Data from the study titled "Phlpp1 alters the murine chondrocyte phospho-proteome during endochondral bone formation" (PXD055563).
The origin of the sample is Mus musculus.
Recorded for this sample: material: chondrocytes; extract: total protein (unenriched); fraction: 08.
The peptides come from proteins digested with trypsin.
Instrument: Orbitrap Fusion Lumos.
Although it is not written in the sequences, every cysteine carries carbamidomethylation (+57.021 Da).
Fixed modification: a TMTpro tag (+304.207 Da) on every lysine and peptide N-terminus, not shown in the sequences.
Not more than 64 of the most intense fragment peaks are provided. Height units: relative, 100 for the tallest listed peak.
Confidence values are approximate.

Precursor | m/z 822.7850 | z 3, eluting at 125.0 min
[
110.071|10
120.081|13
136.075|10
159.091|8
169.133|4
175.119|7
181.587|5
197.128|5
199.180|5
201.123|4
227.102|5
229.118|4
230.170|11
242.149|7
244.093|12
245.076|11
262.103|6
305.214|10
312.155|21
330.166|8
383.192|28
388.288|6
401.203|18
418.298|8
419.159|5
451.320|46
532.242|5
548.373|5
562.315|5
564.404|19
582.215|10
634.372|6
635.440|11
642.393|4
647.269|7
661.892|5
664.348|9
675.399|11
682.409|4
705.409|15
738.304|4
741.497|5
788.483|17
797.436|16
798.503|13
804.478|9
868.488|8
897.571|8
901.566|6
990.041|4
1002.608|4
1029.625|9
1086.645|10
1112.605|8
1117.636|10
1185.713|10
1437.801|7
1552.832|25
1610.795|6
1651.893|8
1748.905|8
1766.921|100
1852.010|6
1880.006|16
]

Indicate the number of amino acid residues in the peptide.
Number of residues: 20.

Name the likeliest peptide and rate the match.
1. AGELLLQGVHDDVDIVLLQD: confident

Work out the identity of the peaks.
262.103 y2, 562.315 b3, 675.399 b4, 788.483 b5, 901.566 b6, 1029.625 b7, 1086.645 b8, 1185.713 b9, 661.892 b10²⁺, 1437.801 b11, 1552.832 b12, 1651.893 b13, 1766.921 b14, 1880.006 b15, 990.041 b16²⁺, 244.093 y2-H2O, 245.076 y2-NH3, 682.409 y6-H2O, 797.436 y7-H2O, 1748.905 b14-H2O, 1852.010 a15, 201.123 internal DI-CO, 229.118 internal DI, 242.149 internal LQ, 110.071 Imm-H, 305.214 intact tag

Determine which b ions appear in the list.
b3, b4, b5, b6, b7, b8, b9, b10, b11, b12, b13, b14, b15 and b16.

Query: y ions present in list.
y2.

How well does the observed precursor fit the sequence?
The error is -0.3 ppm relative to the theoretical m/z of 822.7852.

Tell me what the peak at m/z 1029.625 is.
Identity of m/z 1029.625: b7 - the first 7 residues (AGELLLQ), charge 1+.